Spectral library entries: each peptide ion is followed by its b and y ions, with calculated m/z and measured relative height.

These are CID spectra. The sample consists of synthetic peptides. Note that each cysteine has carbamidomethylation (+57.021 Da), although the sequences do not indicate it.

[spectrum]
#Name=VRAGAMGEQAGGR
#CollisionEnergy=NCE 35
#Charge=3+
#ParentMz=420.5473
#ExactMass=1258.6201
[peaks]
145.085,3(y3^2+) 164.111,2(b3^2+)
175.119,45(y1) 180.603,14(y4^2+)
228.140,13(b5^2+) 232.140,51(y2)
244.632,175(y5^2+) 256.177,91(b2)
289.162,901(y3) 293.660,51(b6^2+)
309.154,43(y6^2+) 322.171,77(b7^2+)
327.214,17(b3) 337.664,142(y7^2+)
360.199,791(y4) 384.235,89(b4)
386.692,631(b8^2+) 403.185,131(y8^2+)
438.703,16(y9^2+) 450.721,806(b9^2+)
455.272,87(b5) 486.240,999(b10^2+)
488.258,449(y5) 502.733,82(y11^2+)
514.751,80(b11^2+) 543.261,76(b12^2+)
580.783,117(y12^2+) 586.313,259(b6)
617.300,38(y6) 643.334,107(b7)
674.322,76(y7) 772.377,137(b8)
805.362,2(y8) 900.436,8(b9)
933.421,2(y10)

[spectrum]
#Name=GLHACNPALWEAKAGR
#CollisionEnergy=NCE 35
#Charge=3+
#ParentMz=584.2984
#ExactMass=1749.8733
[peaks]
171.113,1(b2) 175.119,15(y1)
216.140,7(y4^2+) 232.140,25(y2)
251.658,25(y5^2+) 270.123,7(b5^2+)
303.178,104(y3) 308.172,150(b3)
316.180,36(y6^2+) 327.145,9(b6^2+)
375.671,108(b7^2+) 379.209,82(b4)
409.219,148(y7^2+) 411.190,113(b8^2+)
431.272,104(y4) 465.761,79(y8^2+)
467.732,81(b9^2+) 501.280,17(y9^2+)
502.310,251(y5) 539.240,91(b5)
549.806,134(y10^2+) 560.771,88(b10^2+)
606.828,109(y11^2+) 625.293,65(b11^2+)
631.352,211(y6) 653.282,82(b6)
660.811,45(b12^2+) 686.843,540(y12^2+)
722.362,999(y13^2+) 724.859,27(b13^2+)
750.335,11(b7) 760.377,32(b14^2+)
788.888,26(b15^2+) 790.891,188(y14^2+)
817.432,284(y7) 821.372,137(b8)
847.433,12(y15^2+) 930.516,111(y8)
934.456,174(b9) 1001.553,5(y9)
1098.605,26(y10) 1120.536,31(b10)
1212.648,8(y11) 1249.578,15(b11)
1320.615,7(b12) 1372.679,2(y12)
1443.716,1(y13)

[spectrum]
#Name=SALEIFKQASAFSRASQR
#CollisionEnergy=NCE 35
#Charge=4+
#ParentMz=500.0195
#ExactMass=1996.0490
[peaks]
152.092,1(y2^2+) 159.076,22(b2)
175.119,2(y1) 206.454,1(y5^3+)
231.127,1(y4^2+) 272.160,14(b3)
284.488,1(y7^3+) 303.178,1(y2)
308.167,1(y8^3+) 309.178,1(y5^2+)
337.177,5(y9^3+) 352.694,8(y6^2+)
360.856,4(y10^3+) 390.210,3(y3)
395.229,11(b7^2+) 401.203,18(b4)
403.543,13(y11^3+) 426.228,46(y7^2+)
446.241,28(y12^3+) 459.258,26(b8^2+)
461.746,41(y8^2+) 495.264,1(y13^3+)
505.262,24(y9^2+) 514.287,9(b5)
532.958,155(y14^3+) 536.623,2(b15^3+)
538.293,11(b10^2+) 540.781,80(y10^2+)
565.634,2(b16^3+) 573.811,6(b11^2+)
575.973,269(y15^3+) 608.320,126(b17^3+)
613.667,999(y16^3+) 617.348,1(y5)
637.346,54(y17^3+) 647.346,3(b12^2+)
661.356,12(b6) 668.858,3(y12^2+)
690.862,1(b13^2+) 704.380,1(y6)
742.392,4(y13^2+) 768.912,1(b14^2+)
789.451,10(b7) 798.934,1(y14^2+)
804.431,1(b15^2+) 851.448,1(y7)
863.455,1(y15^2+) 917.509,5(b8)
919.997,1(y16^2+) 988.546,2(b9)
1075.578,1(b10) 1146.615,1(b11)

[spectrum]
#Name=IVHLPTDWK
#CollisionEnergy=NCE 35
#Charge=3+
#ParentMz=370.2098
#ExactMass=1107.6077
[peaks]
147.113,27(y1) 167.100,1(y2^2+)
175.613,3(b3^2+) 213.160,74(b2)
224.613,6(y3^2+) 232.155,56(b4^2+)
275.137,9(y4^2+) 280.681,23(b5^2+)
323.663,367(y5^2+) 331.205,72(b6^2+)
333.192,367(y2) 350.219,248(b3)
380.205,165(y6^2+) 388.719,230(b7^2+)
448.219,239(y3) 448.735,239(y7^2+)
463.303,113(b4) 481.758,51(b8^2+)
498.269,999(y8^2+) 549.267,71(y4)
560.355,10(b5) 646.320,135(y5)
661.403,11(b6) 759.404,26(y6)
776.430,5(b7)

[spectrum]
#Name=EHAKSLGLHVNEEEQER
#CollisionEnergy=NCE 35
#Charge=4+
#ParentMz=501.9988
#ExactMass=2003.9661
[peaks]
152.584,2(y2^2+) 156.085,3(b4^3+)
175.119,106(y1) 185.096,16(b5^3+)
216.614,60(y3^2+) 233.624,24(b4^2+)
267.109,52(b2) 277.140,17(b5^2+)
279.492,10(b8^3+) 281.135,74(y4^2+)
304.162,219(y2) 325.179,171(b9^3+)
333.682,33(b6^2+) 338.146,34(b3)
345.656,39(y5^2+) 358.201,37(b10^3+)
362.193,14(b7^2+) 390.511,400(y9^3+)
396.216,125(b11^3+) 410.178,32(y6^2+)
428.206,66(y10^3+) 432.220,952(y3)
439.230,172(b12^3+) 447.213,34(y11^3+)
466.241,122(b4) 467.199,835(y7^2+)
482.244,627(b13^3+) 487.264,321(b9^2+)
513.918,280(y13^3+) 516.733,97(y8^2+)
525.258,251(b14^3+) 536.799,78(b10^2+)
553.273,46(b5) 556.616,181(y14^3+)
561.263,999(y4) 567.945,48(b15^3+)
585.263,258(y9^2+) 625.982,40(y16^3+)
641.805,67(y10^2+) 666.357,20(b6)
670.315,411(y11^2+) 690.305,221(y5)
722.863,319(b13^2+) 723.378,319(b7)
726.857,36(y12^2+) 770.374,61(y13^2+)
787.384,91(b14^2+) 819.348,115(y6)
834.421,21(y14^2+) 836.462,10(b8)
915.935,5(b16^2+) 933.391,33(y7)
938.469,3(y16^2+) 973.521,1(b9)
1032.459,5(y8) 1072.590,2(b10)

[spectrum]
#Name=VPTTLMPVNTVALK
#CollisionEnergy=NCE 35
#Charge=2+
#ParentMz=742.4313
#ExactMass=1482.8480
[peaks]
260.197,7(y2) 298.176,37(b3)
331.234,21(y3) 372.734,1(y7^2+)
399.224,24(b4) 421.261,11(y8^2+)
430.302,11(y4) 486.781,11(y9^2+)
512.308,116(b5) 531.350,12(y5)
543.323,2(y10^2+) 593.847,4(y11^2+)
643.348,187(b6) 644.371,53(y12^2+)
645.393,24(y6) 692.897,254(y13^2+)
744.461,1(y7) 839.470,9(b8)
841.514,999(y8) 953.512,5(b9)
972.555,629(y9) 1054.560,12(b10)
1085.639,148(y10) 1153.629,14(b11)
1186.686,93(y11) 1224.666,18(b12)
1287.734,95(y12) 1337.750,14(b13)
1384.787,3(y13)

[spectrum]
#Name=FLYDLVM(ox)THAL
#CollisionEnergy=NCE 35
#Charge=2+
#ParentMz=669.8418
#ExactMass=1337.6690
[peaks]
203.139,9(y2) 261.160,330(b2)
294.644,1(y5^2+) 340.198,77(y3)
344.178,4(y6^2+) 400.720,33(y7^2+)
424.223,108(b3) 441.246,202(y4)
458.234,5(y8^2+) 539.250,240(b4)
539.766,628(y9^2+) 568.776,102(b9^2+)
588.281,682(y5) 596.308,56(y10^2+)
604.294,278(b10^2+) 652.334,381(b5)
687.349,768(y6) 751.403,274(b6)
800.433,299(y7) 898.438,139(b7)
915.460,538(y8) 999.486,51(b8)
1078.524,999(y9) 1136.544,41(b9)
1191.608,19(y10) 1207.582,15(b10)

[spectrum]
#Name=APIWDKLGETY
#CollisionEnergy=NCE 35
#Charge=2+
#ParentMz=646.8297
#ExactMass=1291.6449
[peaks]
182.081,5(y1) 282.181,141(b3)
283.129,206(y2) 356.195,6(b6^2+)
412.171,12(y3) 413.203,7(y7^2+)
441.248,21(b8^2+) 468.261,175(b4)
469.193,51(y4) 505.769,15(b9^2+)
506.243,45(y8^2+) 556.293,281(b10^2+)
562.785,199(y9^2+) 582.277,61(y5)
583.287,157(b5) 611.311,591(y10^2+)
710.372,163(y6) 711.382,92(b6)
824.466,110(b7) 825.399,676(y7)
881.488,47(b8) 1010.531,271(b9)
1011.478,999(y8) 1111.578,111(b10)
1124.562,257(y9) 1221.615,9(y10)

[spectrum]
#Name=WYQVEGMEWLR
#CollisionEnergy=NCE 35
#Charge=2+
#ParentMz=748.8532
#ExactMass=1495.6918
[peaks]
288.203,91(y2) 350.150,179(b2)
396.197,3(y6^2+) 474.282,235(y3)
478.208,344(b3) 510.253,14(y8^2+)
574.282,135(y9^2+) 577.277,259(b4)
603.325,324(y4) 655.814,51(y10^2+)
706.320,349(b5) 734.365,144(y5)
763.341,37(b6) 791.387,999(y6)
894.381,124(b7) 920.429,931(y7)
1019.498,806(y8) 1023.424,132(b8)
1147.556,761(y9) 1209.503,61(b9)
1310.620,48(y10) 1322.587,98(b10)

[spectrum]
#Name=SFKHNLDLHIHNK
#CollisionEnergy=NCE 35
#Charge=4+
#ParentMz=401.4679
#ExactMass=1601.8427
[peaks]
131.081,5(y2^2+) 133.410,8(y3^3+)
147.113,38(y1) 167.425,5(b4^3+)
171.104,13(y4^3+) 182.105,4(b3^2+)
199.611,44(y3^2+) 205.440,13(b5^3+)
235.108,94(b2) 243.134,26(b6^3+)
254.485,12(y6^3+) 256.153,127(y4^2+)
261.156,74(y2) 281.477,9(b7^3+)
292.828,9(y7^3+) 307.656,120(b5^2+)
319.171,10(b8^3+) 324.682,97(y5^2+)
330.522,31(y8^3+) 363.203,124(b3)
364.198,100(b6^2+) 364.858,202(b9^3+)
368.537,56(y9^3+) 381.224,999(y6^2+)
414.223,63(y10^3+) 421.711,562(b7^2+)
438.738,256(y7^2+) 448.239,54(b11^3+)
456.921,406(y11^3+) 478.253,72(b8^2+)
486.253,247(b12^3+) 495.280,162(y8^2+)
500.262,173(b4) 505.944,155(y12^3+)
511.299,159(y4) 546.783,386(b9^2+)
552.301,169(y9^2+) 603.325,53(b10^2+)
614.305,28(b5) 620.831,178(y10^2+)
648.358,23(y5) 671.854,26(b11^2+)
684.878,3(y11^2+) 727.389,2(b6)
758.413,1(y12^2+) 761.442,7(y6)
842.416,12(b7) 876.469,9(y7)
955.500,5(b8) 989.553,3(y8)

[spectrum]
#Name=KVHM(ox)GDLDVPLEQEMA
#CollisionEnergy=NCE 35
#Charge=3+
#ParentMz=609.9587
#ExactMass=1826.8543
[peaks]
183.118,1(b3^2+) 221.095,20(y2)
228.171,2(b2) 285.147,1(b5^2+)
350.138,10(y3) 365.230,2(b3)
399.202,4(b7^2+) 456.716,21(b8^2+)
478.197,22(y4) 506.250,223(b9^2+)
512.265,3(b4) 569.286,8(b5)
611.318,1(b11^2+) 675.840,91(b12^2+)
684.313,7(b6) 720.323,7(y6)
739.869,136(b13^2+) 797.397,21(b7)
800.853,10(y14^2+) 804.390,999(b14^2+)
817.376,77(y7) 850.387,30(y15^2+)
869.911,300(b15^2+) 912.424,3(b8)
916.444,6(y8) 1011.493,10(b9)
1031.471,3(y9) 1144.555,1(y10)
1259.582,1(y11) 1350.672,1(b12)

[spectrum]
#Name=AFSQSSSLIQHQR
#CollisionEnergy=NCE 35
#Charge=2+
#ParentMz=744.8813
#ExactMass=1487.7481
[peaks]
219.113,23(b2) 303.178,212(y2)
306.145,31(b3) 434.203,22(b4)
440.236,509(y3) 441.251,78(y7^2+)
484.767,28(y8^2+) 521.235,61(b5)
528.283,93(y9^2+) 568.295,982(y4)
592.313,119(y10^2+) 608.267,33(b6)
635.829,999(y11^2+) 681.379,639(y5)
695.299,27(b7) 709.363,177(y12^2+)
794.463,279(y6) 808.384,83(b8)
881.495,440(y7) 921.468,117(b9)
968.527,556(y8) 1049.526,61(b10)
1055.559,593(y9) 1183.618,77(y10)
1186.585,216(b11) 1270.650,95(y11)
1314.644,130(b12) 1417.718,1(y12)

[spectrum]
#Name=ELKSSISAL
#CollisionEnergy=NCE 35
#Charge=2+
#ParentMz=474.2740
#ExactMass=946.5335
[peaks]
203.139,491(y2) 229.634,2(b4^2+)
243.134,63(b2) 273.150,6(b5^2+)
290.171,999(y3) 329.692,1(b6^2+)
353.211,99(y7^2+) 371.229,62(b3)
373.208,10(b7^2+) 403.255,108(y4)
408.727,400(b8^2+) 409.753,62(y8^2+)
458.261,25(b4) 490.287,25(y5)
545.293,21(b5) 577.319,177(y6)
658.377,169(b6) 705.414,306(y7)
745.409,152(b7) 816.446,334(b8)
818.498,8(y8)